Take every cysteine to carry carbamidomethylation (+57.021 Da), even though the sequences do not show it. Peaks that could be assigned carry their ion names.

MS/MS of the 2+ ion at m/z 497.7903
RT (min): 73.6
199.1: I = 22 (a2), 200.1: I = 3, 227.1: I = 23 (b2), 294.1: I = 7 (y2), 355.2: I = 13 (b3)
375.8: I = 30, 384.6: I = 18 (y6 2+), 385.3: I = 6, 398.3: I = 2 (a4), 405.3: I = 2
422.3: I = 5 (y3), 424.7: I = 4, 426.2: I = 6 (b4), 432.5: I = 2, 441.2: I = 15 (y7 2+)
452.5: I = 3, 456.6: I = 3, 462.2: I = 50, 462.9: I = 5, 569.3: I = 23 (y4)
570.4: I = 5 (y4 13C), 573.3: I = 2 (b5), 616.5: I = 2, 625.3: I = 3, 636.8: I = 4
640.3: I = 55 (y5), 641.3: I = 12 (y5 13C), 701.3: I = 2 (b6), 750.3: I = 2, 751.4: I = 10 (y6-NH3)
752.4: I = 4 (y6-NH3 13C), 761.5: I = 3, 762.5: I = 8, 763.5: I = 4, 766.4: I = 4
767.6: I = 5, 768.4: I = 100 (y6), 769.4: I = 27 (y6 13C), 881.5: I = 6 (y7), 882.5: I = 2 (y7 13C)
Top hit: ILQAFQFK - high, 99%
PTMs: none
Formula: C49H75N11O11
Monoisotopic mass: 993.5648 Da
Precursor error: +1.3 ppm
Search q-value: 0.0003
From protein: Lipoprotein B (mhp390, Q600R4)
Observed mass: 993.566 Da
Order taken from the database: F7-K8

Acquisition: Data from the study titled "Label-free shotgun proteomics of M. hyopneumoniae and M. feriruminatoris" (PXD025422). The study covers Mesomycoplasma hyopneumoniae 232 and Mycoplasma feriruminatoris. Recorded for this sample: strain: 232; material: cells; medium: Hayflick medium without glucose with 0.5% sodium pyruvate; time: 48 h growth. Protease used: trypsin. Which instrument and fragmentation? LTQ Orbitrap Velos and CID. MS2 resolution: low (0.5 m/z tolerance).